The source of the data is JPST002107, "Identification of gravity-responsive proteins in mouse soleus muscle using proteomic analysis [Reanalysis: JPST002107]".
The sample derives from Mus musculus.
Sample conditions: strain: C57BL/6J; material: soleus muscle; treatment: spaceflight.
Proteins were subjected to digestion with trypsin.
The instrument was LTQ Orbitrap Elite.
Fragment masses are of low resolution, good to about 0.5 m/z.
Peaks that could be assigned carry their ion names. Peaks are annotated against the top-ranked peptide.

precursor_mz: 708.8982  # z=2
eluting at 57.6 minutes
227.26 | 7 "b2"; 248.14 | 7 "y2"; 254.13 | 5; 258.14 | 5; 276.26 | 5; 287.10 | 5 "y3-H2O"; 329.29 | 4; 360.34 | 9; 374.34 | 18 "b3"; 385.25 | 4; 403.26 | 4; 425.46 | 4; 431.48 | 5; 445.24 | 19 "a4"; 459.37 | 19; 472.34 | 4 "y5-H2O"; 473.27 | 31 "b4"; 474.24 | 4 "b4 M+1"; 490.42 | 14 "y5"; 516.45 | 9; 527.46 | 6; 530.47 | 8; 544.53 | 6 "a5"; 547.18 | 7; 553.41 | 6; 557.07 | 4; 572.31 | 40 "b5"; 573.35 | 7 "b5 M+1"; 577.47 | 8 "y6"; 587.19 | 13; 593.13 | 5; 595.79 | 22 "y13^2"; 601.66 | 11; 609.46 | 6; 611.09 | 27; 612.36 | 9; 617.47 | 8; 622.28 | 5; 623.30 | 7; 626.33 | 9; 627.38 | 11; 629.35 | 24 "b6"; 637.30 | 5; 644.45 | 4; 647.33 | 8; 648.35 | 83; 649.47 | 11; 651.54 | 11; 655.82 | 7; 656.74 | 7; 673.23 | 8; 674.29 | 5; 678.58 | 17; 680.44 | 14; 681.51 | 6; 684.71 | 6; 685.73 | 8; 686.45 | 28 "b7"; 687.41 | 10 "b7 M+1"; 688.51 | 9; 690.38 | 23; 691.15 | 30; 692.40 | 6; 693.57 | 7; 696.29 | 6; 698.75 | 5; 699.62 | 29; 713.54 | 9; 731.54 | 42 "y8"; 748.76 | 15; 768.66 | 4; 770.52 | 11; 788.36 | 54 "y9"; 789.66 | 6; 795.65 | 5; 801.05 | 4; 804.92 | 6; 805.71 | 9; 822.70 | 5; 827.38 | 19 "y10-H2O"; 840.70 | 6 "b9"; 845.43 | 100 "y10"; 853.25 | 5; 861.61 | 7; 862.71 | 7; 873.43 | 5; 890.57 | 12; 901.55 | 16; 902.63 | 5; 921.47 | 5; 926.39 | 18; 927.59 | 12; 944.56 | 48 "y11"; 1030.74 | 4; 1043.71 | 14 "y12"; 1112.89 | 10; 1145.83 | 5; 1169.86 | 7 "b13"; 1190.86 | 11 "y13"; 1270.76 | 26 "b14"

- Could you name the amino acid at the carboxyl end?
  Q, that is, glutamine.

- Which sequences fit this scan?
  IIFVVGGPGSGKGTQ [secure, 99%]

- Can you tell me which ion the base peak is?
  m/z 845.43, ion y10, the last 10 residues (GGPGSGKGTQ), charge 1+.

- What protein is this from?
  Adenylate kinase isoenzyme 1 (Ak1, Q9R0Y5), residues 10 to 24.

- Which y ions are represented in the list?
  y2, y5, y6, y8, y9, y10, y11, y12 and y13.

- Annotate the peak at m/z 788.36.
  The ion y9 gives the peak at m/z 788.36; it corresponds to the last 9 residues (GPGSGKGTQ), charge 1+.